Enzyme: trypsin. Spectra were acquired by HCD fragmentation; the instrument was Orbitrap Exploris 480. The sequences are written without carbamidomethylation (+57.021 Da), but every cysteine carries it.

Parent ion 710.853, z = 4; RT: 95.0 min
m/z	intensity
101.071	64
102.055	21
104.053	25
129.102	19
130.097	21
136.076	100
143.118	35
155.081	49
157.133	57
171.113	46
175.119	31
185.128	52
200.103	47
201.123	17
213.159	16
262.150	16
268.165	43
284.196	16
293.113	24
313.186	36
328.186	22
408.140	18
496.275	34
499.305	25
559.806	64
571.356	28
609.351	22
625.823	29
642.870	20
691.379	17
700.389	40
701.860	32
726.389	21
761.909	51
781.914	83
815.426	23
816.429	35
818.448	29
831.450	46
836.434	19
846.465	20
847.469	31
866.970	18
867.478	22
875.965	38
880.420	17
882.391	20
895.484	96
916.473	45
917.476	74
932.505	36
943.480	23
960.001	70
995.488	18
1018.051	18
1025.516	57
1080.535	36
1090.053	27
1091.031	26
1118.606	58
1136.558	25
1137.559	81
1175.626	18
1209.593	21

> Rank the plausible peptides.
- IAQADYEMEGAVYDLNKEGAEIVRR | near certain

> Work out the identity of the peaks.
101.071  Q immonium
102.055  E immonium
104.053  M immonium
136.076  Y immonium
157.133  a2+
175.119  y1+
185.128  b2+
313.186  b3+
408.140  DYE internal
642.870  y11++
691.379  y12-H2O++
700.389  y12++
781.914  y13++
831.450  y14++
866.970  y15++
867.478  y15++ isotope
895.484  y16++
960.001  y17++
1025.516  y18++
1090.053  y19++

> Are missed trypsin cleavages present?
The sequence shows 2: after K17 and R24.

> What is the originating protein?
Methionine synthase (metH, Q1MDX8, Rhizobium johnstonii), residues 82 to 106; it is shared, with other genes numbering 11.